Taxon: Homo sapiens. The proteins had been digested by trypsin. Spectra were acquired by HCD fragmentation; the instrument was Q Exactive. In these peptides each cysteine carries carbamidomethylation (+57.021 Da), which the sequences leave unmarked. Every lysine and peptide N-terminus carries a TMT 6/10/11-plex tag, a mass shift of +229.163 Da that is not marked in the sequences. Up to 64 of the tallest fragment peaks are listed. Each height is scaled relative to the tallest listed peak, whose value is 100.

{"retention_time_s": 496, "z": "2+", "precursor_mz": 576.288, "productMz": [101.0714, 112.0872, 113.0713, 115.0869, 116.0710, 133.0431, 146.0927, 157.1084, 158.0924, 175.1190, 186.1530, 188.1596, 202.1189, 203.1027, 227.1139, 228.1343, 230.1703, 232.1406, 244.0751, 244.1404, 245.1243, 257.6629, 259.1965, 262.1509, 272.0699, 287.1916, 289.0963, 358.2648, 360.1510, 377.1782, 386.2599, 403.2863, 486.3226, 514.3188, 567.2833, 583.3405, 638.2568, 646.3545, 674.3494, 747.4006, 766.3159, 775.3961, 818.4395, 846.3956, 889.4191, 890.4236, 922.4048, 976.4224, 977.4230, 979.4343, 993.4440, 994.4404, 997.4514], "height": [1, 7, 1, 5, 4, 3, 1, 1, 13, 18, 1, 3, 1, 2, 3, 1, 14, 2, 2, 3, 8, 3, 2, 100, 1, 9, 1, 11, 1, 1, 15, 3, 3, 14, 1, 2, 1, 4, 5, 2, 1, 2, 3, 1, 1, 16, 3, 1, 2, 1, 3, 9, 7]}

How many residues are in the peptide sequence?
Number of residues: 8.

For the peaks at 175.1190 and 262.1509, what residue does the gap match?
Spacing 87.0319 -> serine (S), residue mass 87.0320.

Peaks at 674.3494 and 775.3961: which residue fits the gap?
A difference of 101.0467 is observed; it matches threonine (T), residue mass 101.0477.

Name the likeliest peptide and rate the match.
GVQCTDSR [99%]

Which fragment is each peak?
175.1190 -> y1 +R | 262.1509 -> y2 +S | 377.1782 -> y3 +D | 638.2568 -> y5 +CT | 766.3159 -> y6 +Q | 287.1916 -> b1 +G | 386.2599 -> b2 +V | 514.3188 -> b3 +Q | 674.3494 -> b4 +C | 775.3961 -> b5 +T | 890.4236 -> b6 +D | 157.1084 -> y1-H2O | 158.0924 -> y1-NH3 | 244.1404 -> y2-H2O | 245.1243 -> y2-NH3 | 360.1510 -> y3-NH3 | 259.1965 -> a1 | 358.2648 -> a2 | 486.3226 -> a3 | 646.3545 -> a4 | 747.4006 -> a5 | 567.2833 -> p-H2O^2 | 228.1343 -> VQ internal | 289.0963 -> QC internal | 101.0714 -> immonium Q | 112.0872 -> immonium R-NH3 | 133.0431 -> immonium C(cam) | 230.1703 -> whole tag